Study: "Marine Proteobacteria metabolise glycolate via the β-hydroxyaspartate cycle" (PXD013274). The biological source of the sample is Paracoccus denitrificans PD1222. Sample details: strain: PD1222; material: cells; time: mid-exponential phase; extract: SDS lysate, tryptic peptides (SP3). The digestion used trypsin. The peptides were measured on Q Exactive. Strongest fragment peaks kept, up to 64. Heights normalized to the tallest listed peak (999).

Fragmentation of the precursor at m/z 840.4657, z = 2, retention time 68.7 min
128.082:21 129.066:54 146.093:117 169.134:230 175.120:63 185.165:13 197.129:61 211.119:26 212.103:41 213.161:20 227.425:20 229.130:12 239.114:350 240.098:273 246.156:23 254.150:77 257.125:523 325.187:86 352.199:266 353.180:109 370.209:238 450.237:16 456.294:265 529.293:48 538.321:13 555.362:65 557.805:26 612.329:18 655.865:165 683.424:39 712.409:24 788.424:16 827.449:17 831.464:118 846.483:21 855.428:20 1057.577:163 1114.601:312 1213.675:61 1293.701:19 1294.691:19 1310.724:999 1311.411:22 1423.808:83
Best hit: QQIPVGPNYQVPLAR
Reliability: 99%
Mods: none
Theoretical neutral mass: 1678.9155 Da
Taxon: Paracoccus denitrificans
Residues the ladder does not order: P7-N8, P12-L13
Fragment matches: 169.13 internal PV-CO, 175.12 y1, 197.13 internal PV, 212.10 internal PN, 229.13 a2, 239.11 b2-H2O, 240.10 b2-NH3, 246.16 y2, 254.15 internal PVG, 257.13 b2, 325.19 internal QVP, 352.20 b3-H2O, 353.18 b3-NH3, 370.21 b3, 450.24 b4-NH3, 456.29 y4, 529.29 y9^2, 555.36 y5, 557.81 y10^2, 655.87 y12^2, 683.42 y6, 712.41 y13^2, 831.46 precursor-H2O^2, 846.48 y7, 1057.58 y9, 1114.60 y10, 1213.68 y11, 1293.70 y12-NH3, 1310.72 y12, 1423.81 y13